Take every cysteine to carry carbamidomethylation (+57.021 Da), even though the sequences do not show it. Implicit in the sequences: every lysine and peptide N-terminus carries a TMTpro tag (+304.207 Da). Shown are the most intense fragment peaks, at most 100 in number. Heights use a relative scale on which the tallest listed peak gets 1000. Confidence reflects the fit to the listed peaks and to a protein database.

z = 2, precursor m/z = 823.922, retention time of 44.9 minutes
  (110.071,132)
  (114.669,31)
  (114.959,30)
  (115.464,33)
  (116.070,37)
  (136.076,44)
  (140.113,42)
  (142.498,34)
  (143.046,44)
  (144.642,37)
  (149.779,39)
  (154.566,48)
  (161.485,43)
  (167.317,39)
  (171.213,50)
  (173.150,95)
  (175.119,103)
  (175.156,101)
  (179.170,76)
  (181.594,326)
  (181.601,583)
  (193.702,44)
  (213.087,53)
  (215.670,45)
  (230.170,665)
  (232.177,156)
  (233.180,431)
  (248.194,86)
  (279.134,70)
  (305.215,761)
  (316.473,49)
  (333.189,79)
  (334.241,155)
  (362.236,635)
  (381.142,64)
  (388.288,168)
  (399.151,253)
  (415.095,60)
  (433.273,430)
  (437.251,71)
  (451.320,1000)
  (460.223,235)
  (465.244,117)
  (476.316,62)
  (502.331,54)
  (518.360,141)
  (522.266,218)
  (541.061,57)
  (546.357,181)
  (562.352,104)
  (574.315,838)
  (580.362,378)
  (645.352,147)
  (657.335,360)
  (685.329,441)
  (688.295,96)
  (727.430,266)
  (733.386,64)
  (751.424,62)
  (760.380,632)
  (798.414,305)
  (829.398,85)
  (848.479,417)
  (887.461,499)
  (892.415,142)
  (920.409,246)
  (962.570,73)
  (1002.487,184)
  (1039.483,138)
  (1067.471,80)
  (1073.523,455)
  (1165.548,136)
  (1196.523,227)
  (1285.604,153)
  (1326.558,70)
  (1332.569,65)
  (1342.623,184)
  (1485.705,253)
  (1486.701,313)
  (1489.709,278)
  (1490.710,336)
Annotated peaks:
y1: 451.320
y2: 580.362
y3: 727.430
y4: 887.461
y5: 1002.487
y6: 1073.523
y8: 1285.604
b1: 362.236
b3: 574.315
b4: 645.352
b5: 760.380
b6: 920.409
b7: 1067.471
b8: 1196.523
y2-H2O: 562.352
a1: 334.241
a6: 892.415
a7: 1039.483
internal PDAD: 399.151
cleaved tag: 305.215
Proposed peptide: GPDADCFEK (99%)
Modified residues: only the fixed ones | Molecular formula: C59[13C]14H113N13[15N]4O23S | Calculated mass: 1645.8267 Da | Bonds covered: 7 of 8 | Protein match: Homogentisate 1,2-dioxygenase (Hgd, O09173) | Location: 372-380 | Order taken from the database: P2-D3

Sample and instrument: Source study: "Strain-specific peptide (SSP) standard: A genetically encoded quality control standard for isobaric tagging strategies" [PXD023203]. The sample comes from Mus musculus. Recorded for this sample: material: liver; mixed channels: liver from 8 mouse strains (129S1/SvImJ, A/J, C57BL/6J, CAST/EiJ, NOD/ShiLtJ, NZO/HlLtJ, PWK/PhJ, WSB/EiJ). The protease used was trypsin. Acquisition: HCD on Orbitrap Eclipse.